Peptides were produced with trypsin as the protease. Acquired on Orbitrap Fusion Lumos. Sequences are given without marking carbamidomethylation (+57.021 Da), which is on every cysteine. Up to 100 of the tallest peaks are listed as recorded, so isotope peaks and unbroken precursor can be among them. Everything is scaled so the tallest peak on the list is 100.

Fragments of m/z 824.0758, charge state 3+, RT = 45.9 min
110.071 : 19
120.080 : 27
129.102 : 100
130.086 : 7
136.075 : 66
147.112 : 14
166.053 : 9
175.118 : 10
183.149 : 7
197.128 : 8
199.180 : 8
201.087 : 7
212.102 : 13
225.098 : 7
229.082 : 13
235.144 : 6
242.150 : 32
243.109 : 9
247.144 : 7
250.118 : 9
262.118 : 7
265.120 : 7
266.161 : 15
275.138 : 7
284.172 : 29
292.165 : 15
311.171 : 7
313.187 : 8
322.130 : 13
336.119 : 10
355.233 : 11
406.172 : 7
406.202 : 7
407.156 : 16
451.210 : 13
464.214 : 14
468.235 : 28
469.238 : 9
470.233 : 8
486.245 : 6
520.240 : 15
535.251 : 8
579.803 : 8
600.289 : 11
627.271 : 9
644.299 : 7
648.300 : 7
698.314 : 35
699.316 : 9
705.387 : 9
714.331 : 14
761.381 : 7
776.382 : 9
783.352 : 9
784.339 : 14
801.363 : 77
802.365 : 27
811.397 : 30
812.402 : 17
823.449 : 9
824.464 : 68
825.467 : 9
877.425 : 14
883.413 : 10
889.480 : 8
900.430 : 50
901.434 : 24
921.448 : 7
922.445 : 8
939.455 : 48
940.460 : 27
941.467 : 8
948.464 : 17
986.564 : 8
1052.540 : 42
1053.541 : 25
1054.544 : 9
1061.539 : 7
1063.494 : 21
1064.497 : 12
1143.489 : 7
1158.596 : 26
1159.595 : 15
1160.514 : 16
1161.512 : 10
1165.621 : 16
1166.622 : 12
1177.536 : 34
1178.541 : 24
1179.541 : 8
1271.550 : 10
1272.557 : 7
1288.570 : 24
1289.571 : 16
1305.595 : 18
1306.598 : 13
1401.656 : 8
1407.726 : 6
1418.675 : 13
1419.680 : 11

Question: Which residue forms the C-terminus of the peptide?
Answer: Lysine, i.e. K.

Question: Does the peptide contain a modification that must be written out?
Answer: Yes, namely oxidation on W18.

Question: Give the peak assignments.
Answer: 147.112 = y1, 284.172 = y2, 486.245 = y3, 600.289 = y4, 714.331 = y5, 801.363 = y6, 900.430 = y7, 1063.494 = y8, 1177.536 = y9, 1305.595 = y10, 1418.675 = y11, 292.165 = b2, 464.214 = b4, 627.271 = b5, 698.314 = b6, 811.397 = b7, 406.202 = b7^2+, 939.455 = b8, 470.233 = b8^2+, 1052.540 = b9, 1165.621 = b10, 1407.726 = b12, 129.102 = y1-H2O, 130.086 = y1-NH3, 266.161 = y2-H2O, 468.235 = y3-H2O, 783.352 = y6-H2O, 784.339 = y6-NH3, 1160.514 = y9-NH3, 1288.570 = y10-NH3, 644.299 = y10-H2O^2+, 1401.656 = y11-NH3, 275.138 = b2-NH3, 921.448 = b8-H2O, 242.150 = internal-LQ, 243.109 = internal-QN, 313.187 = internal-ALQ, 336.119 = internal-GDY, 355.233 = internal-LQL, 406.172 = internal-QNY, 407.156 = internal-GDYA, 110.071 = Imm-H, 136.075 = Imm-Y, 469.238 = y3-H2O M+1, 699.316 = b6 M+1, 802.365 = y6 M+1, 812.402 = b7 M+1, 901.434 = y7 M+1, 940.460 = b8 M+1, 941.467 = b8 M+2, 1053.541 = b9 M+1, 1054.544 = b9 M+2, 1064.497 = y8 M+1, 1161.512 = y9-NH3 M+1, 1166.622 = b10 M+1, 1178.541 = y9 M+1, 1179.541 = y9 M+2, 1289.571 = y10-NH3 M+1, 1306.598 = y10 M+1, 1419.680 = y11 M+1

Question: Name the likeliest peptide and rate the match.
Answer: YKGDYALQLLQNYVSNNW(+15.99)HK
Conf.: fairly confident

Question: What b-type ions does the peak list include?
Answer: b2, b4, b5, b6, b7, b8, b9, b10 and b12.

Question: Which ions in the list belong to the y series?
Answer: y1, y2, y3, y4, y5, y6, y7, y8, y9, y10 and y11.

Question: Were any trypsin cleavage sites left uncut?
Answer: Uncut after K2; total 1.